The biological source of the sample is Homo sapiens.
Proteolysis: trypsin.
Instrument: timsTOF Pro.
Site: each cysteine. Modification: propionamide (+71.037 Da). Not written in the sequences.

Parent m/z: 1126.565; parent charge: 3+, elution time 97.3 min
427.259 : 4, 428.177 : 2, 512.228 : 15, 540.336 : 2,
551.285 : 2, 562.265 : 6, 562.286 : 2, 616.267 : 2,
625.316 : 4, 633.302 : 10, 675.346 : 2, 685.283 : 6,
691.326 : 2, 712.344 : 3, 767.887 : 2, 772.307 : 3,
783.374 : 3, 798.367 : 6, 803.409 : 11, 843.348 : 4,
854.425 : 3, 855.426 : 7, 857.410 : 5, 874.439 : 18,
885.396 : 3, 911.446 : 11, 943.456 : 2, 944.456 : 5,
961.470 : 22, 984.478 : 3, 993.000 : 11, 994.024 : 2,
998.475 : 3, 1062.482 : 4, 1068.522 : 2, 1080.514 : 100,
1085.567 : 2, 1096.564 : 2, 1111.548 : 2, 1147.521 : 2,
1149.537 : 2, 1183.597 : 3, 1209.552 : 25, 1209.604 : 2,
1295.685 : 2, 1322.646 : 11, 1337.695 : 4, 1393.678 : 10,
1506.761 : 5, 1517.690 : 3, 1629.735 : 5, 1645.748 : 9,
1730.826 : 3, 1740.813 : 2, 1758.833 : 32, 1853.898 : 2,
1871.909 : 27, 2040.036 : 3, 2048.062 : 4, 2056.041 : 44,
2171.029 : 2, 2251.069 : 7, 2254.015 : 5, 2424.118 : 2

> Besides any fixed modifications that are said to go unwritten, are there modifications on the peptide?
None to report.

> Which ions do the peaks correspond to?
512.228 = y3; 625.316 = y4; 712.344 = y5; 783.374 = y6; 854.425 = y7; 1080.514 = y9; 1209.552 = y10; 1322.646 = y11; 1393.678 = y12; 1506.761 = y13; 562.265 = b5; 633.302 = b6; 803.409 = b8; 874.439 = b9; 961.470 = b10; 1517.690 = b15; 1645.748 = b16; 1758.833 = b17; 1871.909 = b18; 2056.041 = b20; 616.267 = b6-NH3; 857.410 = b9-NH3; 943.456 = b10-H2O; 944.456 = b10-NH3; 1740.813 = b17-H2O; 1853.898 = b18-H2O; 1730.826 = a17; 427.259 = internal IALE; 428.177 = internal SPEN; 685.283 = internal PENSEQ

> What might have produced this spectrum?
QAAYQAGLASPENSEQLIIALEPEAASIYCR
Conf.: very strong

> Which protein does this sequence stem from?
Heat shock 70 kDa protein 12A (HSPA12A, O43301), residues 217 to 247.

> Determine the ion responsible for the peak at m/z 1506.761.
m/z 1506.761 = y13; the last 13 residues (IALEPEAASIYCR), charge 1+.